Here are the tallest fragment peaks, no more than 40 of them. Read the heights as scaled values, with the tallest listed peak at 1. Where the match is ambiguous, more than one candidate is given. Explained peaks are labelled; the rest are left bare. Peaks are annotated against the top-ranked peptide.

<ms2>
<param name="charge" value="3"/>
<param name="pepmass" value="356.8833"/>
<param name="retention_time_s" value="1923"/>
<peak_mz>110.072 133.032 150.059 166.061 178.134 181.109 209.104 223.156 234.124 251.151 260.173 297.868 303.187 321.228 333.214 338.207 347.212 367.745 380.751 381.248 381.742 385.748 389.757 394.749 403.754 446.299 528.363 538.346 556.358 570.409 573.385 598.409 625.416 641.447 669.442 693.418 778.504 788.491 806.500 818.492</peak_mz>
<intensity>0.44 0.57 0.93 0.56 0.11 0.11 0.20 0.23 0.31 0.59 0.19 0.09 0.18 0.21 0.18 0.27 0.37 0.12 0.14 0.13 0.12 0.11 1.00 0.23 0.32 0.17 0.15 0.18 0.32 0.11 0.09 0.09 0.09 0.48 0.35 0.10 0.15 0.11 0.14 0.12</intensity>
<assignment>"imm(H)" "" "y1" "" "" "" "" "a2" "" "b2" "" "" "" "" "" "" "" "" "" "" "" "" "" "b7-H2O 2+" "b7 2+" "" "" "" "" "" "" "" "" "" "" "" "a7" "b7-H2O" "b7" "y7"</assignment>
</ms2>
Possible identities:
1. IHAKRVTIM | 90%
Bonds covered: 3 of 8
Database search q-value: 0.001
Neutral mass: 1067.628 Da

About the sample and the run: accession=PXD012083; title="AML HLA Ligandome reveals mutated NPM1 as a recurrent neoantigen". Organism(s): Homo sapiens. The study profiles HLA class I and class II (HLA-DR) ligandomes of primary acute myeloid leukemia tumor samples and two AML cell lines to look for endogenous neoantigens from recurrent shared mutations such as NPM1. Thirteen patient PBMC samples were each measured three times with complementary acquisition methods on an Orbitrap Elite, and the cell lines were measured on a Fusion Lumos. The sample: clinical group: acute myeloid leukemia; extract: HLA-bound peptides (immunoprecipitation). Sample preparation did not include digestion with a protease. MS/MS fragmentation: HCD.